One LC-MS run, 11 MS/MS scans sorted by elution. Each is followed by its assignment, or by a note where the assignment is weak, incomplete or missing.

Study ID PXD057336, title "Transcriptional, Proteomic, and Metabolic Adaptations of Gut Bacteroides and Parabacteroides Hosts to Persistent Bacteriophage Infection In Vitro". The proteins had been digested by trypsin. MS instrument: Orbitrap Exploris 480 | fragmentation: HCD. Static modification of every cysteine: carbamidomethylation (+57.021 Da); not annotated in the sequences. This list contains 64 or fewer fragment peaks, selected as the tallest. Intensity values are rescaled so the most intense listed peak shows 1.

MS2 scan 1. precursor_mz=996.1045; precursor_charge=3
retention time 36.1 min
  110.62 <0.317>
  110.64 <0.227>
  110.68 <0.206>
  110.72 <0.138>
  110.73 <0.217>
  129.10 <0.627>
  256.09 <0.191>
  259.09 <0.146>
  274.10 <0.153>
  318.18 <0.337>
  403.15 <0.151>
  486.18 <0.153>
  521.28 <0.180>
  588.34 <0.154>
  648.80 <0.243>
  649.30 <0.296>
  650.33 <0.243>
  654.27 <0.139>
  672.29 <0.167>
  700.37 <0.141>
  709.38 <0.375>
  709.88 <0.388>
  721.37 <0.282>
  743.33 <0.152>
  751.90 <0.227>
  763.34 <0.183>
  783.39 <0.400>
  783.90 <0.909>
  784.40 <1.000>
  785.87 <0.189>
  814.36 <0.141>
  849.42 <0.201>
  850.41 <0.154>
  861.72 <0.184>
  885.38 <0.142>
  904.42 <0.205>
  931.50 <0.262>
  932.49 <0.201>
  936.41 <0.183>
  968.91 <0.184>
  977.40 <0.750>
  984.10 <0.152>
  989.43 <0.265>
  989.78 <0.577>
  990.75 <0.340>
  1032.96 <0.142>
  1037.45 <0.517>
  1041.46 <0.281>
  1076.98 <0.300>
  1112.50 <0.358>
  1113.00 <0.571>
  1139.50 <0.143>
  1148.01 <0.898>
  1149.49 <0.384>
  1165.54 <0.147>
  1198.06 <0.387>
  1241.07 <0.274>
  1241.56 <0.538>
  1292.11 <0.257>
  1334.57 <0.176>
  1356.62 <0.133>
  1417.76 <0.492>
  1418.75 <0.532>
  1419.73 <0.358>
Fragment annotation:
- y3 +NGK, 318.18
- y9, 936.41
- y10 +T, 1037.45
- y11 +K, 1165.54
- y12(2+) +M, 648.80
- y14(2+) +ND, 763.34
- y16(2+) +ED, 885.38
- y18(2+) +PS, 977.40
- y19(2+) +K, 1041.46
- y20(2+) +A, 1076.98
- y21(2+) +A, 1112.50
- y22(2+) +A, 1148.01
- y24(2+) +SV, 1241.07
- y26(3+) +ET, 904.42
- b3 +GSE, 274.10
- b4 +E, 403.15
- y1-18, 129.10
- y18-17(2+), 968.91
- y19-17(2+), 1032.96
- y22-17(2+), 1139.50
- b3-18, 256.09
- b5-18, 486.18
- b7-18, 672.29
- b8-18, 743.33
- b9-18, 814.36
- p-18(3+), 989.43
- p-17(3+), 989.78
- y12(2+) M+1, 649.30
- y21(2+) M+1, 1113.00
- y24(2+) M+1, 1241.56
Candidate peptides: {"GSEETSVAAAKPSEDNDMKTNSSSQDNGK via the M+2 peak": "high"}
Molecular formula: C116H190N36O54S
Calculated mass: 2983.2949 Da
Matched intensity: 48%
Bonds covered: 15 of 28
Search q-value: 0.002

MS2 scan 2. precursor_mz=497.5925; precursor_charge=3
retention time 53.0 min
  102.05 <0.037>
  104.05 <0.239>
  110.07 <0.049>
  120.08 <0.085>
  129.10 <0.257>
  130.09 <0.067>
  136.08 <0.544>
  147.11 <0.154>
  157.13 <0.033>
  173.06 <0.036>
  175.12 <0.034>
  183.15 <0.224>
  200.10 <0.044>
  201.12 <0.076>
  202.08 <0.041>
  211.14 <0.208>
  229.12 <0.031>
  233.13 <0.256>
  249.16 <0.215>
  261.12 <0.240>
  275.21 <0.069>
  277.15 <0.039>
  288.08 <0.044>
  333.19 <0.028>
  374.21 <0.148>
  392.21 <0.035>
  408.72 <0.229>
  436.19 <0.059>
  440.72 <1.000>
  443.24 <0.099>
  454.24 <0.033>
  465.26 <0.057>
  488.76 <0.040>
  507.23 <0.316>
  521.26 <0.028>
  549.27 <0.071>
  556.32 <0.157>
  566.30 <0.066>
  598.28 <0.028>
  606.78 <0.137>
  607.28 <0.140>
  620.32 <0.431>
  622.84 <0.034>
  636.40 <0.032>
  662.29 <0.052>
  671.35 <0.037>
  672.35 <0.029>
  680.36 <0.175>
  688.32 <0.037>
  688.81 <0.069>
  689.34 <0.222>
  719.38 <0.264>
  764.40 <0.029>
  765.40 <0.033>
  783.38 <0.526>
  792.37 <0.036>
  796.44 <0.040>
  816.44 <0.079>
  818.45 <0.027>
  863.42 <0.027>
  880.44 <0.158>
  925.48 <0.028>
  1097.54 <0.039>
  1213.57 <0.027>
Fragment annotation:
- y1 +K, 147.11
- y5, 521.26
- y7 +PA, 689.34
- y11(2+), 566.30
- y12(2+) +L, 622.84
- y13(2+) +N[Deamidated], 680.36
- y1-18, 129.10
- y1-17, 130.09
- y13-18(2+), 671.35
- imm(E), 102.05
- imm(M), 104.05
Candidate peptides: {"MN[Deamidated]LSNLKPAEGSTK": "medium", "MNLSNLKPAEGSTK via the M+1 peak": "very low"}
The 1 Da shift has two readings: isotope or deamidation.

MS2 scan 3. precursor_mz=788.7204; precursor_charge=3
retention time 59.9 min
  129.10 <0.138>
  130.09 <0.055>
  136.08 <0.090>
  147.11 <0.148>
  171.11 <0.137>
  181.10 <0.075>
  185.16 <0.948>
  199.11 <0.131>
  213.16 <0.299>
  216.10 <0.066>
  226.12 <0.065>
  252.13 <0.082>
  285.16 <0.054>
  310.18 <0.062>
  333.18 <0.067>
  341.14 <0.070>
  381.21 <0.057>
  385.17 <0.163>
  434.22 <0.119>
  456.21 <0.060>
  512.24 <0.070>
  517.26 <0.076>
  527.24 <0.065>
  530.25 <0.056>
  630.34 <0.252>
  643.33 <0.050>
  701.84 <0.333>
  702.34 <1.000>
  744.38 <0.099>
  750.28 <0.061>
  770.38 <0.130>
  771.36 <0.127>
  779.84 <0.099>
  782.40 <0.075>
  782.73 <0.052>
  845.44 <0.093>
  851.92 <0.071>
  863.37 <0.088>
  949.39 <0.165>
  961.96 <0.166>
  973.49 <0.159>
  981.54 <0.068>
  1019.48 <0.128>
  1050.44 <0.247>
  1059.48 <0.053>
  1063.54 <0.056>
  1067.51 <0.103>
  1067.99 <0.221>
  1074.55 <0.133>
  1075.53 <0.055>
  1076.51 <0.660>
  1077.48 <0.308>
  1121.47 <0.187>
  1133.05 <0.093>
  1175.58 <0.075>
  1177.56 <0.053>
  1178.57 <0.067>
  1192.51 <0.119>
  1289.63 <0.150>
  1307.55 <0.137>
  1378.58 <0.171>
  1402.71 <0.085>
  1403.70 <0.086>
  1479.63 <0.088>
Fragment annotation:
- y1 +K, 147.11
- y3 +GE, 333.18
- y4 +T, 434.22
- y6 +PV, 630.34
- y7 +N, 744.38
- y8 +T, 845.44
- y10 +GA, 973.49
- y11 +T, 1074.55
- y12 +T, 1175.58
- y13 +N, 1289.63
- y14 +L, 1402.71
- y15(2+) +H, 770.38
- y16(2+) +Y, 851.92
- y18(2+) +GY, 961.96
- y19(2+) +N[Deamidated], 1019.48
- y20(2+) +N, 1076.51
- y21(2+) +I, 1133.05
- b2 +VI, 213.16
- b9, 1075.53
- y1-18, 129.10
- y1-17, 130.09
- y20-18(2+), 1067.51
- y20-17(2+), 1067.99
- b3-17, 310.18
- a2, 185.16
- p-18(3+), 782.73
- NT internal, 216.10
- imm(Y), 136.08
Candidate peptides: {"VINN[Deamidated]GYYHLNTTGATNPVTGEK": "high"}
Molecular formula: C103H158N28O36
Calculated mass: 2363.1394 Da
Matched intensity: 50%
Bonds covered: 17 of 21
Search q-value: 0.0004

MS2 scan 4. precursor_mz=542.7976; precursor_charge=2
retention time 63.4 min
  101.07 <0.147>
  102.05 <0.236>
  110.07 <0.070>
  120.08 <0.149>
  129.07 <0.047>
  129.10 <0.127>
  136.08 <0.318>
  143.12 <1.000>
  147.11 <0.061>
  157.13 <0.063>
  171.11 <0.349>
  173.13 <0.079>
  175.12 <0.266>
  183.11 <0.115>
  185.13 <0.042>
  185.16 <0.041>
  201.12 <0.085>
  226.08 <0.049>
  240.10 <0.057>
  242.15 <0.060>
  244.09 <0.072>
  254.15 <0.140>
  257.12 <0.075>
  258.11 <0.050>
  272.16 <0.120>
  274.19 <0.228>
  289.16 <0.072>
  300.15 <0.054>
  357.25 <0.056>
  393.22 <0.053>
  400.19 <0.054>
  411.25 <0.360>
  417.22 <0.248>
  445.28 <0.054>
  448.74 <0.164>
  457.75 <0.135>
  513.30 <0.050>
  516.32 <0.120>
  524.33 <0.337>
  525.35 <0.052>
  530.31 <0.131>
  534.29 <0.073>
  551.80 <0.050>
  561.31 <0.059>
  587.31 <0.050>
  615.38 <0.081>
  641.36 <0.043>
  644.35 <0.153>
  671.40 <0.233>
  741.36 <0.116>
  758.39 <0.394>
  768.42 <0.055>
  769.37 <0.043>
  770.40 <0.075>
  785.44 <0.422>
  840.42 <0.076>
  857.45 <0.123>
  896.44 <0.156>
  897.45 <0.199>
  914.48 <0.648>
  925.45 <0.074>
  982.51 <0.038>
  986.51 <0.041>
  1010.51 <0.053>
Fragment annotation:
- y1 +R, 175.12
- y2 +V, 274.19
- y3 +H, 411.25
- y4 +I, 524.33
- y5 +F, 671.40
- y6 +N, 785.44
- y6(2+), 393.22
- y7 +E, 914.48
- y7(2+), 457.75
- b2 +GI, 171.11
- b3 +E, 300.15
- y6-17, 768.42
- y7-18(2+), 448.74
- a2, 143.12
- a3, 272.16
- p-17(2+), 534.29
- EN-18 internal, 226.08
- EN internal, 244.09
- imm(E), 102.05
- imm(H), 110.07
- imm(F), 120.08
Candidate peptides: {"GIENFIHVR": "high"}
Molecular formula: C49H77N15O13
Calculated mass: 1083.5825 Da
Matched intensity: 55%
Bonds covered: 7 of 8
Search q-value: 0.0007

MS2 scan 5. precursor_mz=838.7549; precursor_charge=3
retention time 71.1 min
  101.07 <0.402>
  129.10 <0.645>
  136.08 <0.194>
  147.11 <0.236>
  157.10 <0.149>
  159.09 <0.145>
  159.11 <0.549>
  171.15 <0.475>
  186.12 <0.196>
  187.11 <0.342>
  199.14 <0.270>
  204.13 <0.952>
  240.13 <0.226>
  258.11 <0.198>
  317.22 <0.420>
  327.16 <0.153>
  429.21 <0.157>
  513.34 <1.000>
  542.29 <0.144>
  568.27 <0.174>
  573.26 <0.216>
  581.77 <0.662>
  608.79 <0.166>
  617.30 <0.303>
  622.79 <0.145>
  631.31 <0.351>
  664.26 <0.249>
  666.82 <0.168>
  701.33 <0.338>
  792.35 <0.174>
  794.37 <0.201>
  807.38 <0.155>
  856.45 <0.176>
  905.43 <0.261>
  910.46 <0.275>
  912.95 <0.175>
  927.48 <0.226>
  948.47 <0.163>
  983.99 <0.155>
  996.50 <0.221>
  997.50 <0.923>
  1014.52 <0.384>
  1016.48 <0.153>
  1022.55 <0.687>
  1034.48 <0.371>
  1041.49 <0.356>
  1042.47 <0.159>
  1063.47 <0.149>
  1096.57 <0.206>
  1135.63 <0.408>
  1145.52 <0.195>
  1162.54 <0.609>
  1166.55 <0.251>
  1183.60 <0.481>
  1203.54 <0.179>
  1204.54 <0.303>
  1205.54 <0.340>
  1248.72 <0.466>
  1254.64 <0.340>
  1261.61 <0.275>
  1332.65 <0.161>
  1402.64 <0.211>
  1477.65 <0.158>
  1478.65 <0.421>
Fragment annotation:
- y1 +K, 147.11
- y2 +G, 204.13
- y3 +I, 317.22
- y3(2+), 159.11
- y5 +PV, 513.34
- y8 +NND, 856.45
- y9 +A, 927.48
- y10 +S, 1014.52
- b2 +VG, 157.10
- b6, 664.26
- b7 +K, 792.35
- b8 +I, 905.43
- b9 +E, 1034.48
- b10 +Q, 1162.54
- b10(2+), 581.77
- b11 +V, 1261.61
- b11(2+), 631.31
- b12 +A, 1332.65
- b12(2+), 666.82
- b13(2+) +S[Dehydrated], 701.33
- y2-18, 186.12
- y2-17, 187.11
- y9-17, 910.46
- y10-18, 996.50
- y10-17, 997.50
- y11-17, 1096.57
- b10-17, 1145.52
- b10-17(2+), 573.26
- b11-17(2+), 622.79
- a2, 129.10
- VAS[Dehydrated] internal, 240.13
- EQ internal, 258.11
- AS[Dehydrated]VS internal, 327.16
- imm(Q), 101.07
- imm(Y), 136.08
Candidate peptides: {"VGDNYDKIEQVAS[Dehydrated]VSANNDPVIGK": "fairly high"}
Molecular formula: C108H172N30O39
Calculated mass: 2513.2398 Da
Matched intensity: 61%
Bonds covered: 16 of 23
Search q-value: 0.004

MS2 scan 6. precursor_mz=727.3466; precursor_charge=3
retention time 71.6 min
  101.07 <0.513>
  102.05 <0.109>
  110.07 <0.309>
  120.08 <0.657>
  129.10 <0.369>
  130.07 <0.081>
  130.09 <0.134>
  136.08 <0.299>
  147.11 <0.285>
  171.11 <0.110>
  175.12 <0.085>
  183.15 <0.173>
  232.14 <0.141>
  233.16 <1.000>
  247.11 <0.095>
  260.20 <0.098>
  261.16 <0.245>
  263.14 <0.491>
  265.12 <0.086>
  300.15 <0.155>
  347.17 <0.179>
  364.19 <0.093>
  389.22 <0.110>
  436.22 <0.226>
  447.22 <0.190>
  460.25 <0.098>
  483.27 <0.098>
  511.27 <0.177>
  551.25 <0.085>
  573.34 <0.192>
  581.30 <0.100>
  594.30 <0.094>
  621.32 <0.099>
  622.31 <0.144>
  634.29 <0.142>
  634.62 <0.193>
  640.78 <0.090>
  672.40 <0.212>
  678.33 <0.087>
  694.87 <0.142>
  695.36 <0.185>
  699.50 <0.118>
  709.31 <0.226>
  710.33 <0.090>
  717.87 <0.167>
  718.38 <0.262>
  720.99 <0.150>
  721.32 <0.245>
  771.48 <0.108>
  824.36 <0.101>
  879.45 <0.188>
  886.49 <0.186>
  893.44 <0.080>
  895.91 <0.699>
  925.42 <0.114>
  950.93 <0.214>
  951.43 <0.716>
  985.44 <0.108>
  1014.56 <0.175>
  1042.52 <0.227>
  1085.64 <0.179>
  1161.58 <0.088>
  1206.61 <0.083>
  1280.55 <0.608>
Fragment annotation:
- y1 +K, 147.11
- y4 +TGM, 436.22
- y5 +D, 551.25
- y7 +CI, 824.36
- y11, 1280.55
- y11(2+), 640.78
- y12(2+) +H, 709.31
- y15(2+) +PYL, 895.91
- b2 +FI, 261.16
- b3 +Q, 389.22
- b11(2+), 678.33
- b16(2+), 951.43
- y1-18, 129.10
- y1-17, 130.09
- y16-18(2+), 950.93
- a2, 233.16
- p-17(3+), 721.32
- PYLH internal, 511.27
- imm(Q), 101.07
- imm(E), 102.05
- imm(H), 110.07
- imm(F), 120.08
- imm(Y), 136.08
Candidate peptides: {"FIQPYLHPETECIDTGMK via the M+1 peak": "high"}
Molecular formula: C97H147N23O30S2
Calculated mass: 2178.0126 Da
Matched intensity: 56%
Bonds covered: 9 of 17
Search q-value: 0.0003

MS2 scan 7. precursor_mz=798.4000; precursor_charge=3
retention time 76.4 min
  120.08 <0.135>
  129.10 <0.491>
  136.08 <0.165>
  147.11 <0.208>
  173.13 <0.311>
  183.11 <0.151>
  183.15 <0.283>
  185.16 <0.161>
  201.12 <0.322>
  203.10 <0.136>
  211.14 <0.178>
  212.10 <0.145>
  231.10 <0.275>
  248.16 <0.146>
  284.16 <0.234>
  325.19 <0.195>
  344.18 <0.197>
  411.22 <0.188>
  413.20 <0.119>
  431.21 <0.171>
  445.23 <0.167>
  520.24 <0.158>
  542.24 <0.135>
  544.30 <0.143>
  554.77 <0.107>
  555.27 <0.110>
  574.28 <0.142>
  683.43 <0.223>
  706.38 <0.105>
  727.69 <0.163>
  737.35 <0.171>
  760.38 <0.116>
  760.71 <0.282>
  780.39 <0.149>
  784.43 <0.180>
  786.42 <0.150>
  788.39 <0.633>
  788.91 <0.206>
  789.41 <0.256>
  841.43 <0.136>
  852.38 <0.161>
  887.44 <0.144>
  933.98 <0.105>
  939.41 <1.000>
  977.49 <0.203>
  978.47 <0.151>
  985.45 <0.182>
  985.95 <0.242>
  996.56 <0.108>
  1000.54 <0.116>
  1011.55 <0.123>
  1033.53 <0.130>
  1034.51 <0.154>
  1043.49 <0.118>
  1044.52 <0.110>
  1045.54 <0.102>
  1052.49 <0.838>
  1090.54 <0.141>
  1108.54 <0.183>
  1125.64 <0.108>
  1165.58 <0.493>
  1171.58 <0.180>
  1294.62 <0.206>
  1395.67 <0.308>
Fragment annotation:
- y1 +K, 147.11
- y2 +T, 248.16
- y3 +Y, 411.22
- y4 +Y, 574.28
- y5 +Y, 737.35
- y6 +D, 852.38
- y7 +S, 939.41
- y8 +L, 1052.49
- y9 +L, 1165.58
- y10 +E, 1294.62
- y11 +T, 1395.67
- y1-18, 129.10
- TEL internal, 344.18
- VTTE internal, 431.21
- TTEL internal, 445.23
- imm(Y), 136.08
Candidate peptides: {"TM[Oxidation]YGVTKVTTELLSDYYYTK via the M+1 peak": "fairly high"}
Molecular formula: C109H166N22O36S
Calculated mass: 2391.1556 Da
Matched intensity: 37%
Bonds covered: 11 of 19

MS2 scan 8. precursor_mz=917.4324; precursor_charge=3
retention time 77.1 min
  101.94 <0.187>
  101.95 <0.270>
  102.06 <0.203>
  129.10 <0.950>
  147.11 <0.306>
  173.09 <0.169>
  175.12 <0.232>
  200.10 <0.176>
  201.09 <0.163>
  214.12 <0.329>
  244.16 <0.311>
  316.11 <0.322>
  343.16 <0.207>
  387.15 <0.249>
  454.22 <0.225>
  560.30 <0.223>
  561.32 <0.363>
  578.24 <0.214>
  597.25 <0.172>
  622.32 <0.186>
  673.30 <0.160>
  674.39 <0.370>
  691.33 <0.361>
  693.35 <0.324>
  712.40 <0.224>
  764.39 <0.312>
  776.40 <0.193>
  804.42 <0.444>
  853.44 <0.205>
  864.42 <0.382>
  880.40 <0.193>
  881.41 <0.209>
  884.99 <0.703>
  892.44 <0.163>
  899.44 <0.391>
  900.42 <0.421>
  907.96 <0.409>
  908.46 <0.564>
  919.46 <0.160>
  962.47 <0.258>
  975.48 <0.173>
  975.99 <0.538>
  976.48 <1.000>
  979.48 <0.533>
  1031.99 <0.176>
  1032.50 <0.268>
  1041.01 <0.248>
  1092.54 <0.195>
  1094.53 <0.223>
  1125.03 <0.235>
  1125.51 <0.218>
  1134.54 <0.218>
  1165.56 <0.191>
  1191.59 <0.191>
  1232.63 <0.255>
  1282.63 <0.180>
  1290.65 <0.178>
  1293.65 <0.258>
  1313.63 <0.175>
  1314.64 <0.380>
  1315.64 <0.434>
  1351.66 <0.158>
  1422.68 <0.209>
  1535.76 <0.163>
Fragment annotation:
- y1 +K, 147.11
- y6, 622.32
- y7 +A, 693.35
- y8 +A, 764.39
- y9 +Q, 892.44
- y10 +S, 979.48
- b2 +VN, 214.12
- y1-18, 129.10
- y10-17, 962.47
- imm(E), 102.06
Candidate peptides: {"VNMSILGNHDEAGM[Oxidation]GNLSQAAAADFAK via the M+2 peak": "low", "VNM[Oxidation]SILGNHDEAGMGNLSQAAAADFAK via the M+2 peak": "low"}
The site of the modification is ambiguous.

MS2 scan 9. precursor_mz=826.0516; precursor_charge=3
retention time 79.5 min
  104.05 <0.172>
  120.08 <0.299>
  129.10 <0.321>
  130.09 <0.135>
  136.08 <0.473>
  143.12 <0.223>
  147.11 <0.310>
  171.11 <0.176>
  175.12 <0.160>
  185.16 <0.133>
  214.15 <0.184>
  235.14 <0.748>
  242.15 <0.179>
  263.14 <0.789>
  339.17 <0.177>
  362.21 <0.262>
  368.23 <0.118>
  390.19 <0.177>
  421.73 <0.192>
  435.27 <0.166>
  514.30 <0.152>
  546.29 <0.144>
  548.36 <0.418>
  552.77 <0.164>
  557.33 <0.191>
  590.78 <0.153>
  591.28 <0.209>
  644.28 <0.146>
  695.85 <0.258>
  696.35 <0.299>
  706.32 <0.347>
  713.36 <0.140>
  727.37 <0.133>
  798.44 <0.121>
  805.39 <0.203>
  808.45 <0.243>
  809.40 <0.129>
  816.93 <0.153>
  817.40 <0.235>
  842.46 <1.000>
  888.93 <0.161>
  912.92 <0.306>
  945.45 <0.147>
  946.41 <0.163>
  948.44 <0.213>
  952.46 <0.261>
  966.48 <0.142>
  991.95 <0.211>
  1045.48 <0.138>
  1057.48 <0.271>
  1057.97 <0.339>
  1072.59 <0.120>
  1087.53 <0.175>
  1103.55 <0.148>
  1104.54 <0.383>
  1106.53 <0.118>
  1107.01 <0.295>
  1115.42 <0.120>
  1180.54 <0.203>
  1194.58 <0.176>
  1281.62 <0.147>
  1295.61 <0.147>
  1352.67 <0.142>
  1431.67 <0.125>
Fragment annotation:
- y1 +K, 147.11
- y5, 557.33
- y8 +PST, 842.46
- y8(2+), 421.73
- y10 +NM, 1087.53
- y14, 1431.67
- b2 +QL, 242.15
- b9, 946.41
- b10 +V, 1045.48
- y1-18, 129.10
- y1-17, 130.09
- a2, 214.15
- imm(M), 104.05
Candidate peptides: {"QLVAN[Deamidated]GCMAVSEGANMPSTPEAIK": "medium"}

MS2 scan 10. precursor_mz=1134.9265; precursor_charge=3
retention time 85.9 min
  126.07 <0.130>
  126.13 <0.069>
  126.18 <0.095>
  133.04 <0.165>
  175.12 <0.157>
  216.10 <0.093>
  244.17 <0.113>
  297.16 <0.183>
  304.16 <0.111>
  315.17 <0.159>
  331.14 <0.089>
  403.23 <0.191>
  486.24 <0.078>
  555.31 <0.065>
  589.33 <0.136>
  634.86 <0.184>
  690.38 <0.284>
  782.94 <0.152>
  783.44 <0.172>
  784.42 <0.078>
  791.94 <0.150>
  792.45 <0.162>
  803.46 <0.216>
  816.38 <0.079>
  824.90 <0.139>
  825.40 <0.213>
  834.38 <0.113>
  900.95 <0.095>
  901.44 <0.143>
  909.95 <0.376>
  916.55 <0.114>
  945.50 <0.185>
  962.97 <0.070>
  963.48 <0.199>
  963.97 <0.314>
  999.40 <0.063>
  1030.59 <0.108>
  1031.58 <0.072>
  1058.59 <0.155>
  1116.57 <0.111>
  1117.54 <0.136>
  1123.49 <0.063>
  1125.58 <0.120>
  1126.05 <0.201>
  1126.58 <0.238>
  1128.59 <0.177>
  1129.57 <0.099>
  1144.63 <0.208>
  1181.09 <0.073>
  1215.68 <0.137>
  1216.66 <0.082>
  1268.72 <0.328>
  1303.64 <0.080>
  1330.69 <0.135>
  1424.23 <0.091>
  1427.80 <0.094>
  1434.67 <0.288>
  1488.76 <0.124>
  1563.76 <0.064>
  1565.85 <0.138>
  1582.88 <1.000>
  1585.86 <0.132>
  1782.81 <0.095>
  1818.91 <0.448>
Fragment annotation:
- y15(2+), 825.40
- y22(2+), 1181.09
- b5, 555.31
- b14(2+), 784.42
- y15-18(2+), 816.38
- b18-18(2+), 945.50
- p-17(3+), 1128.59
Candidate peptides: {"ELAQILKEDPTTDIAIVGHTDKVGTYEANMK via the M+2 peak": "low", "DPFDLLDELEEELAIHVRPLTWPIESGIR": "very low"}
More than one sequence is compatible with the scan.

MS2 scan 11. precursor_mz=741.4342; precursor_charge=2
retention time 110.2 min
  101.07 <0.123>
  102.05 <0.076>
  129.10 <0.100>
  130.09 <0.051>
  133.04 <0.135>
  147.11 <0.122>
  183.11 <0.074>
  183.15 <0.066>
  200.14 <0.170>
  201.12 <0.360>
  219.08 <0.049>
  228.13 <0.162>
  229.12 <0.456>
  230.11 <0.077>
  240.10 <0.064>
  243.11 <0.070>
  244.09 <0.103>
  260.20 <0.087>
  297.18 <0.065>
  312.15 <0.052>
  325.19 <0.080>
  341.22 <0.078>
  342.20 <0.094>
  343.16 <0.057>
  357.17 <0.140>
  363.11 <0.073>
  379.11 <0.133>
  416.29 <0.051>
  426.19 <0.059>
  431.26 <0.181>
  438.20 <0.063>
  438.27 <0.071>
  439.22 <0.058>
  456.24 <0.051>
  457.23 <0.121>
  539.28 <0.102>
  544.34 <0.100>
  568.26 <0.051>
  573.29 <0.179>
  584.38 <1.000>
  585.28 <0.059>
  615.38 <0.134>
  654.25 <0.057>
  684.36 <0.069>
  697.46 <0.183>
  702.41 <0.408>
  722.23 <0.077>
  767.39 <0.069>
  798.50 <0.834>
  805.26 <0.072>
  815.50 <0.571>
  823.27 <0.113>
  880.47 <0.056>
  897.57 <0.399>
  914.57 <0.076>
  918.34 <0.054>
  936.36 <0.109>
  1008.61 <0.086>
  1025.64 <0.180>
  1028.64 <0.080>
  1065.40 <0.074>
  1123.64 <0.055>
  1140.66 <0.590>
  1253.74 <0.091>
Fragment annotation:
- y1 +K, 147.11
- y2 +L, 260.20
- y4 +GV, 416.29
- y6 +PA, 584.38
- y7 +I, 697.46
- y8 +T, 798.50
- y9 +V, 897.57
- y10 +Q, 1025.64
- y11 +D, 1140.66
- y12 +I, 1253.74
- b2 +N[Deamidated]L, 229.12
- b3 +I, 342.20
- b4 +D, 457.23
- b5 +Q, 585.28
- b6 +V, 684.36
- y1-18, 129.10
- y1-17, 130.09
- y10-17, 1008.61
- y11-17, 1123.64
- b4-18, 439.22
- b5-17, 568.26
- b7-18, 767.39
- b8-18, 880.47
- a2, 201.12
- QV-28 internal, 200.14
- QV internal, 228.13
- DQ internal, 244.09
- PAGV internal, 325.19
- AGVL internal, 341.22
- DQV internal, 343.16
- IDQ internal, 357.17
- PAGVL internal, 438.27
- IDQV internal, 456.24
- imm(Q), 101.07
Candidate peptides: {"N[Deamidated]LIDQVTIPAGVLK": "high"}
Molecular formula: C67H116N16O21
Calculated mass: 1480.8501 Da
Matched intensity: 65%
Bonds covered: 10 of 13
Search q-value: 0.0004